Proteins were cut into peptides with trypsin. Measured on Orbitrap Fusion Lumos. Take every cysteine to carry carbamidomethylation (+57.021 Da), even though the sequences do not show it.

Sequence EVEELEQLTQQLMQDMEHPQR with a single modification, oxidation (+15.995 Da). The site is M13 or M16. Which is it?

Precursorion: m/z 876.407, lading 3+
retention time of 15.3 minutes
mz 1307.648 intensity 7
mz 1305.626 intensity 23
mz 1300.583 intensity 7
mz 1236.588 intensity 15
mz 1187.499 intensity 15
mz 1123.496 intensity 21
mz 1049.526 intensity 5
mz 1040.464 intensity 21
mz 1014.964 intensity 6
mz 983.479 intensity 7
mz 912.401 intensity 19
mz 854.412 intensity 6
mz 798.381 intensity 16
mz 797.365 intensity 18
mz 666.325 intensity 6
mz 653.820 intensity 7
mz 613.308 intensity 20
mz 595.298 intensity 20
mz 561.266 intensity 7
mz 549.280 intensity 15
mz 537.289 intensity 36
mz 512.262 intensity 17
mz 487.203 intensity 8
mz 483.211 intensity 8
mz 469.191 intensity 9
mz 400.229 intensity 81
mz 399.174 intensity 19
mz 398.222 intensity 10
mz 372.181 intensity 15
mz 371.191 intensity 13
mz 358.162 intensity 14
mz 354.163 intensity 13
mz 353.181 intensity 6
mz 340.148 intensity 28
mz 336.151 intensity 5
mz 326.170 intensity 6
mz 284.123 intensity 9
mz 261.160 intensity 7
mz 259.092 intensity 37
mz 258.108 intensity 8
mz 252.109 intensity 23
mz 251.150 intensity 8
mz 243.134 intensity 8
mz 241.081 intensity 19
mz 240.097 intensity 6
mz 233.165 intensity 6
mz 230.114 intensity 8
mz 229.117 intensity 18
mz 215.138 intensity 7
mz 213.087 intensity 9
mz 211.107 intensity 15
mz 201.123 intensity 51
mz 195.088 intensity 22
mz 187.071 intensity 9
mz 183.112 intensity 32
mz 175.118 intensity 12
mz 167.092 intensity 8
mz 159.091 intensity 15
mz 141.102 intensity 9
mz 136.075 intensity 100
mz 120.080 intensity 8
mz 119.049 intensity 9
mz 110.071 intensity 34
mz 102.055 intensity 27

Site assignment: M13 (EVEELEQLTQQLM(ox)QDMEHPQR). With the modification on M13 there is a fit to y6 at 797.365, y7 at 912.401 and y8 at 1040.464; with it on M16 there is not.

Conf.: 99%
Ions assigned:
a1: 102.055
imm. H: 110.071
y1: 175.118
a2: 201.123
b2-H2O: 211.107
b2: 229.117
b3-H2O: 340.148
internal LEQ-H2O: 353.181
b3: 358.162
internal LEQ: 371.191
y3: 400.229
b4-H2O: 469.191
b4: 487.203
y4: 537.289
y5: 666.325
y6: 797.365
y7: 912.401
y8: 1040.464
y9-CH4SO: 1123.496
y9: 1187.499
y10: 1300.583